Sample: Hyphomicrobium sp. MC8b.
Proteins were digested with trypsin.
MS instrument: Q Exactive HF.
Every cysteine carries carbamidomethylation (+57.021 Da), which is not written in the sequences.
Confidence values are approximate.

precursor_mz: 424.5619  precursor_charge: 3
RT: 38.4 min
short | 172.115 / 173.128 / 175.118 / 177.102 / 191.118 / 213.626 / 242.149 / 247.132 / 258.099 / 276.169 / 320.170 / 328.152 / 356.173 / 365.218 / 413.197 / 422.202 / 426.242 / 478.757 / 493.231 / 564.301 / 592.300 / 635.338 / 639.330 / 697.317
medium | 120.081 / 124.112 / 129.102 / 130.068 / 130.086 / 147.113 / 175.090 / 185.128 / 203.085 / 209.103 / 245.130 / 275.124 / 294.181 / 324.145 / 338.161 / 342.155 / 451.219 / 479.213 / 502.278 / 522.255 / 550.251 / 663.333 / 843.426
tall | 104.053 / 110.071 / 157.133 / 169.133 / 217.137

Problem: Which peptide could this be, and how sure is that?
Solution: IMALGFHHAFK
Chance of being right: 99%

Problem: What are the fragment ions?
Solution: imm M = 104.053 | imm H = 110.071 | imm F = 120.081 | y(1)-18 = 129.102 | y(1)-17 = 130.086 | y(1) = 147.113 | a(2) = 217.137 | int ALG = 242.149 | b(2) = 245.130 | y(2)-18 = 276.169 | y(2) = 294.181 | y(5)^2 = 320.170 | int GFH = 342.155 | int HAF = 356.173 | y(3) = 365.218 | y(8)^2 = 478.757 | int GFHH = 479.213 | int FHHA = 493.231 | y(4) = 502.278 | y(5) = 639.330 | y(7) = 843.426

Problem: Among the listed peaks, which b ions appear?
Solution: b2.

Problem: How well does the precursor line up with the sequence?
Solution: The m/z calculates to 424.5621, so the error is -0.5 ppm.